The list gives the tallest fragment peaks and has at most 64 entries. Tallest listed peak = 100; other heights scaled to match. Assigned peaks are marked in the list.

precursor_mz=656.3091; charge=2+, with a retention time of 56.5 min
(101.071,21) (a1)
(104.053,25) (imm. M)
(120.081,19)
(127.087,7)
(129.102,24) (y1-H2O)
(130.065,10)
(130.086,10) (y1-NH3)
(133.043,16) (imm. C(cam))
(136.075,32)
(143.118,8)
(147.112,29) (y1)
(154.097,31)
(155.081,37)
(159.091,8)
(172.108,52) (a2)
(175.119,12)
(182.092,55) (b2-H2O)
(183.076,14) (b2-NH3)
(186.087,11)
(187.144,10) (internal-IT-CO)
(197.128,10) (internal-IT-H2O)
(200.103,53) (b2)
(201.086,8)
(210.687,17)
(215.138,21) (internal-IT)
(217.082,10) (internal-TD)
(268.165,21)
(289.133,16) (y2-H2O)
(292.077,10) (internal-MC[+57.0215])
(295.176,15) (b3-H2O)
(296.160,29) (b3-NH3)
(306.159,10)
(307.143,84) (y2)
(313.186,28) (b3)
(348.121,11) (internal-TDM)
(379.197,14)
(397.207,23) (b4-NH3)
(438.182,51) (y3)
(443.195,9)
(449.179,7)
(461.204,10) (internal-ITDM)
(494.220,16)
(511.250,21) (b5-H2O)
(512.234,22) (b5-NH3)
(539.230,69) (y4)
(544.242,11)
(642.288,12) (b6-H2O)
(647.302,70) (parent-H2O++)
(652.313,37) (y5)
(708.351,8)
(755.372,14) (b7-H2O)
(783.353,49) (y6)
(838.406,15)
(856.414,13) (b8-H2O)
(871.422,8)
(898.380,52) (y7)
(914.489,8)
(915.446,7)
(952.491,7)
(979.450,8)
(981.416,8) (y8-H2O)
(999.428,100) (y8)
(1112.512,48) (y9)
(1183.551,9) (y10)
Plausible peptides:
1. QAITDMLTMC[+57.0215]K (confidence 99%)
Modifications: carbamidomethylation on C10
Formula: C53H94N14O18S3
Calculated mass: 1310.6033 Da
Mass error: +0.3 ppm
Share of listed intensity explained: 77%
Bonds covered: 10 of 10
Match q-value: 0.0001
Protein match: Talin-2-like (LOC116304195, A0A6P8IU60)
Neutral mass: 1310.604 Da

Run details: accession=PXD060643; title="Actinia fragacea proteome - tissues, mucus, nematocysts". The sample is from Actinia fragacea. Conditions of this sample: material: nematocysts; extract: SDT buffer protein extract, trypsin digest. Protein digestion was performed with trypsin. Spectrometer: Q Exactive HF.